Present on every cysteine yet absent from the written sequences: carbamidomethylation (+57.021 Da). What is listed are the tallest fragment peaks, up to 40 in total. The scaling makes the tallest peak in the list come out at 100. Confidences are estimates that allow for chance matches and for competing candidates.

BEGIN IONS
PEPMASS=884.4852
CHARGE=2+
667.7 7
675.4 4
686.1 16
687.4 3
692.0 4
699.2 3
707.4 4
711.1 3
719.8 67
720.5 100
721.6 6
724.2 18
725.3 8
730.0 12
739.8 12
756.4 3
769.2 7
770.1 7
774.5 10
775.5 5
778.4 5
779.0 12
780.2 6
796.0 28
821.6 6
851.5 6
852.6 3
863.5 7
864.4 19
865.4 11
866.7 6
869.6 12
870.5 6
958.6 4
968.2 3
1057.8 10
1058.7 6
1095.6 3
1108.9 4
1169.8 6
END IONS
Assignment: VLPLYSTLPPQQQQR - 0.90
Modified residues: none; Monoisotopic mass: 1766.9679 Da; Precursor error: -6.8 ppm; Share of listed intensity explained: 18%; Backbone bonds with an ion: 4 of 14; Measured neutral mass: 1766.956 Da
Fragment assignments: 687.4 is y5, 730.0 is y12(2+), 756.4 is b7-H2O, 774.5 is b7, 775.5 is b7 isotope, 864.4 is y7-NH3, 865.4 is y7-NH3 isotope, 869.6 is b8-H2O, 870.5 is b8-H2O isotope, 1095.6 is y9

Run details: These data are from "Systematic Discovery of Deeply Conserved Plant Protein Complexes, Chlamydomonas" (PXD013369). The sample was sourced from Chlamydomonas reinhardtii. Experimental condition: run type: fraction series; strain: UTEX 2337 (cell wall-less); material: whole cells; extract: nuclear extract (CelLytic PN kit); method: size exclusion fractionation (BioSep-SEC-s4000), Orbitrap Fusion; fraction: 34. The peptides come from proteins digested with trypsin. Fragment masses are of low resolution, good to about 0.5 m/z.